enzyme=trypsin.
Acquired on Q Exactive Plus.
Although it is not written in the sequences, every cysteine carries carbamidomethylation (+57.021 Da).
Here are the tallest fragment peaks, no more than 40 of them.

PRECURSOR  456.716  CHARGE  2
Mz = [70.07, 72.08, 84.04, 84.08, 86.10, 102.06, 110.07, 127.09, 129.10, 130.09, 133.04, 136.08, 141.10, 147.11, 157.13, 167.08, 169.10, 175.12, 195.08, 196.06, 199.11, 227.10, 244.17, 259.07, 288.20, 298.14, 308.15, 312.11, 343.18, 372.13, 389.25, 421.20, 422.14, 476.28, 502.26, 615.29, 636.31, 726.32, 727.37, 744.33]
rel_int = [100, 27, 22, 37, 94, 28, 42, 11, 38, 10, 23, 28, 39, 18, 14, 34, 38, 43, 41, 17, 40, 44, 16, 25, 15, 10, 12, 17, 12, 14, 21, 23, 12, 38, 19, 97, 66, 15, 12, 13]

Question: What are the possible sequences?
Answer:
1. APEPCNPK 0.99

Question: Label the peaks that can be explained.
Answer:
mz,ion
70.07,imm(P)
84.04,imm(E-H2O)
84.08,imm(K-NH3)
102.06,imm(E)
129.10,y1-H2O
130.09,y1-NH3
133.04,imm(C(cam))
141.10,a2
147.11,y1
169.10,b2
244.17,y2
298.14,b3
308.15,y5^2+
372.13,int. PCN
615.29,y5
726.32,y6-H2O
744.33,y6

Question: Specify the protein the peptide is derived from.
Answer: Cornifin-A (Sprr1a, Q62266), residues 68 to 75.

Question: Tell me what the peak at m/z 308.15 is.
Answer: The ion at m/z 308.15 is y5^2+, corresponding to the last 5 residues (PCNPK), charge 2+.

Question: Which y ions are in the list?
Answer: y1, y2, y5 and y6.